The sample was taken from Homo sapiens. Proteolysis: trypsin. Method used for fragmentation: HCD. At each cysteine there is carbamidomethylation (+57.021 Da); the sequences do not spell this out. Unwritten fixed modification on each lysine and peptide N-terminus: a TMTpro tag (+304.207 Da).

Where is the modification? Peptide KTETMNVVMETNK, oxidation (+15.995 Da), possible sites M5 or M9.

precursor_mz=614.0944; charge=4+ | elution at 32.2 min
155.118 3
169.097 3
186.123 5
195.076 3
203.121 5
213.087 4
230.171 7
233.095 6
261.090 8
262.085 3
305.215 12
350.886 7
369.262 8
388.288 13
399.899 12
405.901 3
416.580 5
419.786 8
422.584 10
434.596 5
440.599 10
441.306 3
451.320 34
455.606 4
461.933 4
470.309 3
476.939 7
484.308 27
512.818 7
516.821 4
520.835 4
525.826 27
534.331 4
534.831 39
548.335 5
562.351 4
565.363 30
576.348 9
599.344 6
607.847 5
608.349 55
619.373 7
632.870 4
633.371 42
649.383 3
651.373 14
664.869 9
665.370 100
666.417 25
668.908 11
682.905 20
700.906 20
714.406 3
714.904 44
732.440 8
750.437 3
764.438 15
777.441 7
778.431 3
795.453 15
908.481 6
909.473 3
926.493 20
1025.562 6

With the modification on M5 there is a fit to b5^2+ at 608.349, b6^2+ at 665.370 and b7^2+ at 714.904; with it on M9 there is not. The site is M5: KTETM[Oxidation]NVVMETNK.

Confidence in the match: 0.99
Annotation:
ion	m/z
int ME-CO	233.095
int ME	261.090
int M[Oxidation]N	262.085
whole tag	305.215
b1^2+	369.262
b2^2+	419.786
y1	451.320
b3^2+	484.308
b4-H2O^2+	525.826
b4^2+	534.831
y2-NH3	548.335
y2	565.363
b5-H2O^2+	599.344
b5^2+	608.349
y3-NH3	649.383
b6^2+	665.370
y3	666.417
b7^2+	714.904
b8^2+	764.438
y4-H2O	777.441
y4-NH3	778.431
y4	795.453
y5-H2O	908.481
y5-NH3	909.473
y5	926.493
y6	1025.562